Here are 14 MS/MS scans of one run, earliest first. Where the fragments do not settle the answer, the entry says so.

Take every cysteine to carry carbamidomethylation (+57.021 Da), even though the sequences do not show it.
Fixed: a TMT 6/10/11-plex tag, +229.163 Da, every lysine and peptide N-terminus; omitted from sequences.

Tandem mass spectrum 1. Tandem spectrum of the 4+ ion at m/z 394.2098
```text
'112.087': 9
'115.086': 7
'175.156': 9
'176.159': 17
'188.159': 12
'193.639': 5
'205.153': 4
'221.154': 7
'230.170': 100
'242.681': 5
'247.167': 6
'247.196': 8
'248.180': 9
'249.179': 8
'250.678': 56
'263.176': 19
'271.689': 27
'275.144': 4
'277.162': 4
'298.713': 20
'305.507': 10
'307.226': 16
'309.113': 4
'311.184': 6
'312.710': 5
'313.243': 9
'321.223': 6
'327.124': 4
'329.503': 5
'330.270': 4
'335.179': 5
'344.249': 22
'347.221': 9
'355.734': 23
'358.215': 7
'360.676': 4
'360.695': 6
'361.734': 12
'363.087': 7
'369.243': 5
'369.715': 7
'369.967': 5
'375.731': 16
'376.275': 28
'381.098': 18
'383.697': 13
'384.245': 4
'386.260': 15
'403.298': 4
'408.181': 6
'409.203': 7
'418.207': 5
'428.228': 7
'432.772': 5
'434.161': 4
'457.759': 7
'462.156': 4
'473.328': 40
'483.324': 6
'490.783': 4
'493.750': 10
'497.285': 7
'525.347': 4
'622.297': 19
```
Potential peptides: unknown

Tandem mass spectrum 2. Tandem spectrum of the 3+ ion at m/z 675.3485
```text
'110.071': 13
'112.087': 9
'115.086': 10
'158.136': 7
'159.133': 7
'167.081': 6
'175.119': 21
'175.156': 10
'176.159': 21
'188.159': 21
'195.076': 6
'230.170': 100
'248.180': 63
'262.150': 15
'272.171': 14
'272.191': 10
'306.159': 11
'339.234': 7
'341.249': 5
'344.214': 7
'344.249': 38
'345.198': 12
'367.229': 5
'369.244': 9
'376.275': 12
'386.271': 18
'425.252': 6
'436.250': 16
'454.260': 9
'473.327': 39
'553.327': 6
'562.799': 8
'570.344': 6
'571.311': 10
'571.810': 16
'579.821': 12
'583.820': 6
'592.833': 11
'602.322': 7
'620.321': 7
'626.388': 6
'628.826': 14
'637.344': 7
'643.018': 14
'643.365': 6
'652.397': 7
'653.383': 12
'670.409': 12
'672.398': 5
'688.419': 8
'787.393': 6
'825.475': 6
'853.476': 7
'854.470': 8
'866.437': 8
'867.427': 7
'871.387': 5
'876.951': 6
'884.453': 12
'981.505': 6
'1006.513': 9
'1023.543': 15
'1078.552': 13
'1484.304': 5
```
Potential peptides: not identified

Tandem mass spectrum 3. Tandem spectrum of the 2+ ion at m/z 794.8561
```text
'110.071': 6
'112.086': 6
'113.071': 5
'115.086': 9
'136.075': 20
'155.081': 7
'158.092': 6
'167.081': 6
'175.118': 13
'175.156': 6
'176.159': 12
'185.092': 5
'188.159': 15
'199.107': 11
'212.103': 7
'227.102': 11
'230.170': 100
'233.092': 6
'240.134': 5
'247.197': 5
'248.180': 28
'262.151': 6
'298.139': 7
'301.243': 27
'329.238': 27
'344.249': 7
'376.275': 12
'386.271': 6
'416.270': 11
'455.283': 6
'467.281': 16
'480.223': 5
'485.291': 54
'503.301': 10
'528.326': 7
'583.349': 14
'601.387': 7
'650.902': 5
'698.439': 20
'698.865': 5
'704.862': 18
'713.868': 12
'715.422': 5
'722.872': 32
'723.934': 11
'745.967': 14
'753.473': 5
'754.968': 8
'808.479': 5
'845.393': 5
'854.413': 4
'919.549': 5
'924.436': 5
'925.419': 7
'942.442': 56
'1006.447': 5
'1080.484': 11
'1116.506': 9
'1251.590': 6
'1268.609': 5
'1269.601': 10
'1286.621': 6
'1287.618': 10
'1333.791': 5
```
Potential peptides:
1. VSS(ph)PPNAM(ox)MSSR: probable, 90%
2. VSS(ph)PPNAMM(ox)SSR: unlikely, 5%
The fragments leave the site open.
Peak identities for the first candidate:
230.170  cleaved tag
942.442  y9-CH4SO
485.291  b3-H3PO4
301.243  a1
329.238  b1
175.118  y1
416.270  b2
262.151  y2
158.092  y1-NH3
112.086  R-NH3 immonium
1006.447  y9
845.393  y8-CH4SO
480.223  y4

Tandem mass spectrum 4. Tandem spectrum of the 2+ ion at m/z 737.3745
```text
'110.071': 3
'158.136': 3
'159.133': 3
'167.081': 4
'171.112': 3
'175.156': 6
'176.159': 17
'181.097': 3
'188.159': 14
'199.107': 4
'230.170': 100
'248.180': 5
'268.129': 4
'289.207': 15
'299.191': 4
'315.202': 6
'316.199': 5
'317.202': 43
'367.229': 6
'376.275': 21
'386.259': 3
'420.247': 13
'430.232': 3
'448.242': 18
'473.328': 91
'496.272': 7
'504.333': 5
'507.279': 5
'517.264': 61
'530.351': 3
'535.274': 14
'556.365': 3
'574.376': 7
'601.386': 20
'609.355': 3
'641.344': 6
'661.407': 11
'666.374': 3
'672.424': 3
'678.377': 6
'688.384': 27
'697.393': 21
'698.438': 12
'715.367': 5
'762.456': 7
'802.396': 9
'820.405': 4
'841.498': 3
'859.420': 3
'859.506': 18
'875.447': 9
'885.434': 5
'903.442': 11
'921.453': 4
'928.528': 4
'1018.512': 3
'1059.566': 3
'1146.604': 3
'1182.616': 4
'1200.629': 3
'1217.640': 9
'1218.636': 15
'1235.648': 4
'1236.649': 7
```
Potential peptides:
1. SMS(ph)PTSTPK: confident, 99%
Peak identities:
230.170  cleaved tag
473.328  y2
517.264  b3-H3PO4
317.202  b1
688.384  p-H3PO4(2+)
376.275  y1
448.242  b2
859.506  y6
289.207  a1
420.247  a2
903.442  b7-H3PO4
661.407  y4
802.396  b6-H3PO4
762.456  y5
574.376  y3
715.367  b5-H3PO4
199.107  int(PT)
928.528  y7-H3PO4
181.097  int(PT-H2O)
430.232  b2-H2O
1059.566  y8-H3PO4
841.498  y6-H2O
171.112  int(PT-CO)
556.365  y3-H2O

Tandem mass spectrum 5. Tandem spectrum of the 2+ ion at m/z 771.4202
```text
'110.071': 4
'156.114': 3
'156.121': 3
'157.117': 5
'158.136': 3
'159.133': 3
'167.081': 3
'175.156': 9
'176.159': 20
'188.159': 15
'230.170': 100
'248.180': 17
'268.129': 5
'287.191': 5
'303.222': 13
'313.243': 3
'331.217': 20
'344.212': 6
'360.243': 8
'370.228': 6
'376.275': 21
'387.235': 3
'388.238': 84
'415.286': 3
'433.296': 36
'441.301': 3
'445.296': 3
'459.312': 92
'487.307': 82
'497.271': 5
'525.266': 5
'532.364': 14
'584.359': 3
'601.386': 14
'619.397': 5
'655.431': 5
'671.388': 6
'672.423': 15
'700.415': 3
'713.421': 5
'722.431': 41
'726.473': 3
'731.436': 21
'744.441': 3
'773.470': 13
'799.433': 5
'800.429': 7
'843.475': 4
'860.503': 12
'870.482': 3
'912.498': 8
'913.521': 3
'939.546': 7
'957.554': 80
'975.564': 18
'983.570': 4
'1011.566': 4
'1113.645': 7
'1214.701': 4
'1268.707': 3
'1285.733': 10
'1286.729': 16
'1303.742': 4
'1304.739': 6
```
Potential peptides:
1. TGVPSTAS(ph)VGK: confident, 98%
Peak identities:
230.170  cleaved tag
459.312  a3
388.238  b2
487.307  b3
957.554  y8-H3PO4
722.431  p-H3PO4(2+)
433.296  y2
376.275  y1
331.217  b1
672.423  y5-H3PO4
601.386  y4-H3PO4
532.364  y3
773.470  y6-H3PO4
303.222  a1
860.503  y7-H3PO4
360.243  a2
912.498  b8-H3PO4
1113.645  y10-H3PO4
370.228  b2-H2O
671.388  b5
843.475  b7
1011.566  b9-H3PO4
584.359  b4
387.235  y6-H3PO4(2+)
415.286  y2-H2O

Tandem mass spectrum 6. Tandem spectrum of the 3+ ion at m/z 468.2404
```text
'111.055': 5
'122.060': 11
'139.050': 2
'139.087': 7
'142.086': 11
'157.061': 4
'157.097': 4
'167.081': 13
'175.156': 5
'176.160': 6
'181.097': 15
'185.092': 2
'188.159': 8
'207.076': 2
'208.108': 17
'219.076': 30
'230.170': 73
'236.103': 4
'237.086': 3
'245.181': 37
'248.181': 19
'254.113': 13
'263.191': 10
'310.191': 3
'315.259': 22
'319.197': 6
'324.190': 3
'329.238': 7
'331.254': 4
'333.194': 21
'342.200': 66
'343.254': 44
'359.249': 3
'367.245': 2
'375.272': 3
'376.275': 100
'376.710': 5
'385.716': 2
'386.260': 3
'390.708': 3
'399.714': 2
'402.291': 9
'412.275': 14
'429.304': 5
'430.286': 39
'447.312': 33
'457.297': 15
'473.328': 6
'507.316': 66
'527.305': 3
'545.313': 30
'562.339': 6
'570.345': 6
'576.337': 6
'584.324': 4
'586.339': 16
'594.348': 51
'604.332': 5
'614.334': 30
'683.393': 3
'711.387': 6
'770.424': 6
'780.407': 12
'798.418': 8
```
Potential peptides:
1. LSDS(ph)PSMK: confident, 99%
Peak identities:
376.275  y1
230.170  cleaved tag
507.316  y2
594.348  y3
343.254  b1
430.286  b2
545.313  b3
614.334  b4-H3PO4
315.259  a1
412.275  b2-H2O
167.081  int(PS-H2O)
402.291  a2
798.418  b6-H3PO4
711.387  b5-H3PO4
576.337  y3-H2O
157.097  int(PS-CO)
527.305  b3-H2O
359.249  y1-NH3
185.092  int(PS)

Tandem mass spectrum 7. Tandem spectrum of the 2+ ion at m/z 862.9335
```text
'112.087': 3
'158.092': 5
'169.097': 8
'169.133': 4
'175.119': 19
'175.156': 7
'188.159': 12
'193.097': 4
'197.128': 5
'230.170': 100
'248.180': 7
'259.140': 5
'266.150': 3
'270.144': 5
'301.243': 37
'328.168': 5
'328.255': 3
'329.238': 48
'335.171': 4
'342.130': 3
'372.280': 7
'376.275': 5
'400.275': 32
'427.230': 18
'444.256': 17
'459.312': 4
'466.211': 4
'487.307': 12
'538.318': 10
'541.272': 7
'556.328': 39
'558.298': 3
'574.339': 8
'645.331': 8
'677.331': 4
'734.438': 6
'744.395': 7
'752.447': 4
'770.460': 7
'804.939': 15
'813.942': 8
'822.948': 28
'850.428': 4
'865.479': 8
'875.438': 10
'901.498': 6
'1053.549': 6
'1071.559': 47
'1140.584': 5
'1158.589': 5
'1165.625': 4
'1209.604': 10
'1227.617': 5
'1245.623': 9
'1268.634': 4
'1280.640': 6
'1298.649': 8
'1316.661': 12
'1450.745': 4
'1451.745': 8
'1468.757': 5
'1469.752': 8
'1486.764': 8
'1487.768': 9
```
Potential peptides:
1. VASS(ph)PVMVSNPATR: confident, 98%
Peak identities:
230.170  cleaved tag
329.238  b1
1071.559  y10
556.328  b4-H3PO4
301.243  a1
400.275  b2
175.119  y1
427.230  y4-NH3
444.256  y4
487.307  b3
875.438  y8
813.942  p-H3PO4(2+)
1298.649  y13-H3PO4
169.097  int(PA)
645.331  y6
372.280  a2
744.395  y7
541.272  y5-NH3
1053.549  y10-H2O
1140.584  y11-H3PO4
270.144  int(PAT)
259.140  y2-NH3
328.168  int(PVM)
197.128  int(PV)
1227.617  y12-H3PO4
158.092  y1-NH3
459.312  a3
169.133  int(PV-CO)
850.428  b6
752.447  b6-H3PO4
112.087  R-NH3 immonium
558.298  y5

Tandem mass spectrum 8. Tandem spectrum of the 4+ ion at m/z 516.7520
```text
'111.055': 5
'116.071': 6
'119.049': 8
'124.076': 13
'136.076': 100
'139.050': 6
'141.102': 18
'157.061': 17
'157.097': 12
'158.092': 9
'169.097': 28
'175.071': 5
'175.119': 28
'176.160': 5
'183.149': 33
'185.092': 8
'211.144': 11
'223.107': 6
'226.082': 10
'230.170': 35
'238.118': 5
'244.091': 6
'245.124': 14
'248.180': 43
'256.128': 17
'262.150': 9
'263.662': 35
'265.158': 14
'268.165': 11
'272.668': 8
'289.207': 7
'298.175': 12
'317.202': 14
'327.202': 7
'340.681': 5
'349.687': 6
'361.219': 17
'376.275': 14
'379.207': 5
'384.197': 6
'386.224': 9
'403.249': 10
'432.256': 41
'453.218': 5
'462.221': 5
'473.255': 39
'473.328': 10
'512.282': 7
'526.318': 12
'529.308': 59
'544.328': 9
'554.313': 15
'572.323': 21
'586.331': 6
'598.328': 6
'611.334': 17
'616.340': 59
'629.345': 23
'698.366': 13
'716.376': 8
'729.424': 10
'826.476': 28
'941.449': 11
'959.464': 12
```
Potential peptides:
1. SS(ph)SVGSSSSYPISPAVSR: possible, 60%
2. SSS(ph)VGSSSSYPISPAVSR: unlikely, 30%
The fragments leave the site open.
Peak identities for the first candidate:
136.076  Y immonium
529.308  y5
616.340  y6
432.256  y4
473.255  b3-H3PO4
230.170  cleaved tag
183.149  int(PI-CO)
826.476  y8
169.097  int(PA)
175.119  y1
629.345  b5-H3PO4
572.323  b4-H3PO4
141.102  int(PA-CO)
256.128  int(SPA)
361.219  y3
157.061  int(SS-H2O)
245.124  y2-NH3
265.158  y5(2+)
317.202  b1
298.175  int(PIS)
157.097  int(VG)
268.165  int(PAV)
211.144  int(PI)
729.424  y7
158.092  y1-NH3
386.224  b2-H3PO4
262.150  y2
716.376  b6-H3PO4
185.092  int(SP)
289.207  a1
512.282  y5-NH3
598.328  y6-H2O
175.071  int(SS)
238.118  int(SPA-H2O)

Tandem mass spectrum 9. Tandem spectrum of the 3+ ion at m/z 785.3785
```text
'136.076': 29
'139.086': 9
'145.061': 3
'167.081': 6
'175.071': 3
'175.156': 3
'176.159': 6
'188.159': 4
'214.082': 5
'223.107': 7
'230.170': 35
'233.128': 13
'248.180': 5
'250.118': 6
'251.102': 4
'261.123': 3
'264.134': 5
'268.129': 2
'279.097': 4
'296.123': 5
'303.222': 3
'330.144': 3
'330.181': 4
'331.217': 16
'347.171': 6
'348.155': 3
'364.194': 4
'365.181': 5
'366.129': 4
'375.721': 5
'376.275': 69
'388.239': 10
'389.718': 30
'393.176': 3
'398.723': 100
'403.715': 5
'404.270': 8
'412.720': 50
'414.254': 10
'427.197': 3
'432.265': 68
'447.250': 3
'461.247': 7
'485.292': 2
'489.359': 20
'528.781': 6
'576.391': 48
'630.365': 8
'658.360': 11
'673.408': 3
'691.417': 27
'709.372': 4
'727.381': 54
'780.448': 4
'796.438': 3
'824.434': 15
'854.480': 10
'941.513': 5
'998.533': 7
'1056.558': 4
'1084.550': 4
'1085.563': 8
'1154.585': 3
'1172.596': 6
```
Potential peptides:
1. TTPES(ph)PPYSSGSYDSIK: confident, 99%
Peak identities:
376.275  y1
432.265  b2
727.381  b5-H3PO4
576.391  y3
230.170  cleaved tag
136.076  Y immonium
691.417  y4
489.359  y2
331.217  b1
824.434  b6-H3PO4
233.128  int(PY-CO)
658.360  b4
414.254  b2-H2O
854.480  y5
630.365  a4
404.270  a2
1085.563  y8
223.107  int(YS-CO)
998.533  y7
1172.596  y9
941.513  y6
251.102  int(YS)
279.097  int(YD)
1084.550  b8-H3PO4
366.129  int(SYD)
303.222  a1
673.408  y4-H2O
348.155  int(PYS)
261.123  int(PY)
145.061  int(SG)
175.071  int(SS)
330.144  int(PYS-H2O)
1154.585  y9-H2O

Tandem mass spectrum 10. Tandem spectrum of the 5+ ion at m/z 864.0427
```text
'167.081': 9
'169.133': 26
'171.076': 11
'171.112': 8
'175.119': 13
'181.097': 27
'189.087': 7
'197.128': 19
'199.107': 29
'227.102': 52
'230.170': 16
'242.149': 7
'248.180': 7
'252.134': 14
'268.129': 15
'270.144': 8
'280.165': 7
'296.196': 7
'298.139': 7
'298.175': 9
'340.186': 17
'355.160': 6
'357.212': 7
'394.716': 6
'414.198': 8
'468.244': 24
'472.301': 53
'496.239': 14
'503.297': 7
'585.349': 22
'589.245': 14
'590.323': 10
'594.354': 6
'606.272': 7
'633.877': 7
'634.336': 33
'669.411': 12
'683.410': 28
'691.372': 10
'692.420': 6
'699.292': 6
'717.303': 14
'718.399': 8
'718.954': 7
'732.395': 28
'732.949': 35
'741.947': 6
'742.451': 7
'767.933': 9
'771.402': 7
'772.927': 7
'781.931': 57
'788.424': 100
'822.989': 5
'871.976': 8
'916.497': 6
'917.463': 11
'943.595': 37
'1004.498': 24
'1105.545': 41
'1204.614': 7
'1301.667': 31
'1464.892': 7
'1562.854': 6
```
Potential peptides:
1. SSVKT(ph)PEPVVPTAPELQPSTSTDQPVTSEPTSQVTR: likely, 65%
2. S(ph)SVKTPEPVVPTAPELQPSTSTDQPVTSEPTSQVTR: unlikely, 10%
3. SS(ph)VKTPEPVVPTAPELQPSTSTDQPVTSEPTSQVTR: unlikely, 10%
The fragments leave the site open.
Peak identities for the first candidate:
788.424  y7
781.931  b10(2+)
472.301  b5-H3PO4(2+)
227.102  int(PE)
1105.545  y10
943.595  b5-H3PO4
732.949  b10-H3PO4(2+)
634.336  b7(2+)
1301.667  y12
199.107  int(PT)
683.410  b9-H3PO4(2+)
732.395  b9(2+)
181.097  int(PT-H2O)
169.133  int(PV-CO)
1004.498  y9
468.244  int(PELQ)
585.349  b7-H3PO4(2+)
197.128  int(PV)
340.186  int(PEL)
230.170  cleaved tag
589.245  int(PSTSTD)
252.134  int(PTA-H2O)
496.239  int(PTAPE)
175.119  y1
171.076  int(ST-H2O)
917.463  y8
691.372  y6
590.323  y5
298.175  int(VPT)
871.976  b12-H2O(2+)
171.112  int(PT-CO)
270.144  int(PTA)
414.198  int(QPST)
771.402  y7-NH3
296.196  int(PVV)
633.877  b8-H3PO4(2+)
189.087  int(ST)
503.297  b3
298.139  int(APE)
280.165  int(VPT-H2O)
1204.614  y11
242.149  int(LQ)
772.927  b10-H2O(2+)
1562.854  b10
916.497  b13(2+)
394.716  y7(2+)

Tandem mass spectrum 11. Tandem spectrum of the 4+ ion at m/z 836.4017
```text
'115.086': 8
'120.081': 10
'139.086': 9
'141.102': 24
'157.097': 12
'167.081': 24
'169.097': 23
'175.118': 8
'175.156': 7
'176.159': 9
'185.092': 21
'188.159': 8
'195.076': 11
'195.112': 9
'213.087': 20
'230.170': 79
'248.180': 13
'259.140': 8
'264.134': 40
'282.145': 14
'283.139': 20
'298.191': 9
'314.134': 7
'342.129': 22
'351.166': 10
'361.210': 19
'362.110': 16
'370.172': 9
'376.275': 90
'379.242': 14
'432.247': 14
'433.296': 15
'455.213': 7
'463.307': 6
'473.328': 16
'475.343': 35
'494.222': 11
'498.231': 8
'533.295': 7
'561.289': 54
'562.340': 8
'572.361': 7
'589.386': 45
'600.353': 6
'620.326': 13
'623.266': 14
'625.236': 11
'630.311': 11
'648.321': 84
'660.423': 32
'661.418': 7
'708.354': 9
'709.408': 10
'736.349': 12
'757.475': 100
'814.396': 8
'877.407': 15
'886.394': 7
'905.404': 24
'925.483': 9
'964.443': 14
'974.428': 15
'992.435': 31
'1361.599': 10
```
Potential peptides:
1. MAESPCSPSGQQPPS(ph)PPSPDELPANVK: possible, 45%
2. MAESPCSPSGQQPPSPPS(ph)PDELPANVK: possible, 40%
3. something else: unlikely, 15%
The fragments leave the site open.
Peak identities for the first candidate:
757.475  y5
376.275  y1
648.321  b4
230.170  cleaved tag
561.289  b3
589.386  y3
264.134  int(PPS-H2O)
475.343  y2
660.423  y4
992.435  b7
167.081  int(SP-H2O)
905.404  b6
141.102  int(PA-CO)
169.097  int(PA)
342.129  int(PDE)
185.092  int(SP)
213.087  int(PD)
283.139  int(PAN)
361.210  b1
362.110  int(PPS(ph))
877.407  a6
974.428  b7-H2O
432.247  b2
964.443  a7
379.242  y5(2+)
623.266  int(PPSPDE)
282.145  int(PPS)
620.326  a4
157.097  int(SP-CO)
494.222  int(PPSPD)
630.311  b4-H2O
1361.599  b11
195.112  int(PP)
370.172  int(PSGQ)
498.231  int(PSGQQ)
455.213  int(PDEL)
533.295  a3
572.361  y3-NH3
314.134  int(ESP)

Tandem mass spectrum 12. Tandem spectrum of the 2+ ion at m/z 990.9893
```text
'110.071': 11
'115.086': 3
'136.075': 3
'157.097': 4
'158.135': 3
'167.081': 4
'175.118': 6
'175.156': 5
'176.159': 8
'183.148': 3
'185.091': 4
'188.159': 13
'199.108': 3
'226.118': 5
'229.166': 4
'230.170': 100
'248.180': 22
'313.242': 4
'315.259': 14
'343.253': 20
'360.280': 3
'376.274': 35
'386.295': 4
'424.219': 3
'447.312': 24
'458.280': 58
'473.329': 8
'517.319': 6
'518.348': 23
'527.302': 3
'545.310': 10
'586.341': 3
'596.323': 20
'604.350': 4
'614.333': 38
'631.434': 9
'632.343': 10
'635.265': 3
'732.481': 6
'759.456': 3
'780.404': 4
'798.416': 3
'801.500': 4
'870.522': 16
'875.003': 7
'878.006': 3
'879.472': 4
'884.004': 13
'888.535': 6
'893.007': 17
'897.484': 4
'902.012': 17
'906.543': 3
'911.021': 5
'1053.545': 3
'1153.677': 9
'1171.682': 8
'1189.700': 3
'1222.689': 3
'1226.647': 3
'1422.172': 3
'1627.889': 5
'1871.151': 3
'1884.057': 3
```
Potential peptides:
1. LDSS(ph)PSVSS(ph)TLAAK: likely, 80%
2. LDSS(ph)PSVS(ph)STLAAK: unlikely, 15%
The fragments leave the site open.
Peak identities for the first candidate:
230.170  cleaved tag
458.280  b2
614.333  b4-H3PO4
376.274  y1
447.312  y2
518.348  y3
343.253  b1
315.259  a1
545.310  b3
631.434  y4
1171.682  y10-H3PO4
517.319  a3
888.535  y7-H3PO4
732.481  y5
801.500  y6-H3PO4
185.091  int(PS)
167.081  int(PS-H2O)
157.097  int(PS-CO)
897.484  b7-H3PO4
798.416  b6-H3PO4
586.341  y10-H3PO4(2+)
527.302  b3-H2O

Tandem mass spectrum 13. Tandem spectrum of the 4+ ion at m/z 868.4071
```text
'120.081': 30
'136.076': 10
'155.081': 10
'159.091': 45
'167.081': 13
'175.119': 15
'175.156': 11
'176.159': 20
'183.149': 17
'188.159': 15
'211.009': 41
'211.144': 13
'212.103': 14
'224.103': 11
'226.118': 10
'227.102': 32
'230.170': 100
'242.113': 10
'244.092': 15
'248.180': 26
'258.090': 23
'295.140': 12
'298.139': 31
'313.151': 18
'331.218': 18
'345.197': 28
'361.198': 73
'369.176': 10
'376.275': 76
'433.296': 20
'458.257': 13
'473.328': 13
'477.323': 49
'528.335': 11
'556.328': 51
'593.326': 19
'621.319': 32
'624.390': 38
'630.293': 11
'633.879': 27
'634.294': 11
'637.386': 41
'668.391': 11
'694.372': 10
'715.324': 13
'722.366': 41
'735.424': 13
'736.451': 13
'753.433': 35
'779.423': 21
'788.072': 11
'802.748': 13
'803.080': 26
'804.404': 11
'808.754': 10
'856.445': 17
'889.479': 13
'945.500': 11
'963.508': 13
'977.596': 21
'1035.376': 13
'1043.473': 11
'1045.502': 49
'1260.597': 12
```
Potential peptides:
1. TPQPGS(ph)PSPNTPCLPEAAVSQPGSAVASDWR: probable, 85%
2. something else: unlikely, 15%
Peak identities:
230.170  cleaved tag
361.198  y2
556.328  b3
1045.502  y10
159.091  W immonium
298.139  int(PEA)
779.423  b6-H3PO4
313.151  int(PNT)
331.218  b1
175.119  y1
963.508  b8-H3PO4
295.140  int(PNT-H2O)
1260.597  y12
224.103  int(PGS-H2O)
1043.473  b8-H2O
528.335  a3
804.404  y7
634.294  y5
369.176  int(PEAA)
242.113  int(PGS)

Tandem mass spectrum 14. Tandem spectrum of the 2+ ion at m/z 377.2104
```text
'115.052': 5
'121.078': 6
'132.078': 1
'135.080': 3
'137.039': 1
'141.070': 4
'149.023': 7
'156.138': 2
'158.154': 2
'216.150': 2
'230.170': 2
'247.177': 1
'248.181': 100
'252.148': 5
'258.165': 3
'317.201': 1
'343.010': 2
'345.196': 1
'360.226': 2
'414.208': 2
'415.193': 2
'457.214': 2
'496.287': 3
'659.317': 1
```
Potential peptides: unassigned

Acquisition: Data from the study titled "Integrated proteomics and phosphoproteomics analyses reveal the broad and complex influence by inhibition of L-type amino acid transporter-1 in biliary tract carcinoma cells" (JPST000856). Organism: Homo sapiens. Experimental condition: strain: KKU-213; material: biliary tract cancer cells; extract: IMAC phosphopeptide enrichment. The proteins had been digested by trypsin. Acquired on Q Exactive.